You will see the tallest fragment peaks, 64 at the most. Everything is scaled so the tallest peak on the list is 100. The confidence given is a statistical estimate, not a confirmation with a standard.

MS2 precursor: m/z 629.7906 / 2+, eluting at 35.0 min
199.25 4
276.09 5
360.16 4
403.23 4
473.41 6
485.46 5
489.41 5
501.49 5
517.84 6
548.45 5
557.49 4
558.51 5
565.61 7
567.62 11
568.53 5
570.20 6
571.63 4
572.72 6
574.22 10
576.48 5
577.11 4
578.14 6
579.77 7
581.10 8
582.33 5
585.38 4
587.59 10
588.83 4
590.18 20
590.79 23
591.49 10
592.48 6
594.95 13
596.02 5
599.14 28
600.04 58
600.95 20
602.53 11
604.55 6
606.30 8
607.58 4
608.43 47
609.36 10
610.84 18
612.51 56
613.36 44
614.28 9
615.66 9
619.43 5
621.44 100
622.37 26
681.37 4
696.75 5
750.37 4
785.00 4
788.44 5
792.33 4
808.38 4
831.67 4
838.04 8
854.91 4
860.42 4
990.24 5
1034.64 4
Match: no reliable match

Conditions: organism=Canis lupus familiaris. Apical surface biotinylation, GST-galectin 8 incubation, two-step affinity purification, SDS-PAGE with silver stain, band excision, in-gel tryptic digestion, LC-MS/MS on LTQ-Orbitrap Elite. Conditions of this sample: treatment: GST-galectin 8 pull-down; extract: apical biotinylation and two-step affinity purification. Cleaved with trypsin. Peptides were fragmented with CID and the spectra were recorded on LTQ Orbitrap Elite. MS2 resolution: low (0.5 m/z tolerance).